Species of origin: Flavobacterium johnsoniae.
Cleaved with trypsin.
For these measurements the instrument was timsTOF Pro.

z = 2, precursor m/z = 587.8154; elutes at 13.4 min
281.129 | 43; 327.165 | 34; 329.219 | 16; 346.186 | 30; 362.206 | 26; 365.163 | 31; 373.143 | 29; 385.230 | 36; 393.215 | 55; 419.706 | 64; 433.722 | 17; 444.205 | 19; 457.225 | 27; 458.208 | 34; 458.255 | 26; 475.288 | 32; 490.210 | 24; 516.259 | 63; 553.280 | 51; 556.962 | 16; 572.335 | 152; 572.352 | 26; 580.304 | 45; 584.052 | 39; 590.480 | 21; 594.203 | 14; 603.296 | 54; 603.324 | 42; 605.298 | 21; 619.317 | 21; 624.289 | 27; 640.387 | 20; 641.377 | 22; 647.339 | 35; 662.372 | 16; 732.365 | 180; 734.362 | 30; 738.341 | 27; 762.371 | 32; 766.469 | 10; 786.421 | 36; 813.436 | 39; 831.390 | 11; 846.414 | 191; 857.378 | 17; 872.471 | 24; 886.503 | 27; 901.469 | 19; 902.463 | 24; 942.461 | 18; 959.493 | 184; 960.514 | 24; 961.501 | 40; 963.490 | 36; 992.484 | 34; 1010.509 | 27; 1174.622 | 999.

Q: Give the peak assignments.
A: 1174.622 [precursor] | 846.414 [y(7)] | 959.493 [y(8)] | 732.365 [y(6)] | 572.335 [y(5)] | 516.259 [internal KINC(cam)] | 603.296 [b(5)] | 813.436 [b(7)] | 458.208 [internal C(cam)PLS] | 475.288 [y(4)] | 1010.509 [b(9)-H2O] | 362.206 [y(3)] | 458.255 [y(4)-NH3] | 942.461 [y(8)-NH3] | 329.219 [b(3)]

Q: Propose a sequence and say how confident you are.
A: {"SKINC(cam)PLSQK": "very high"}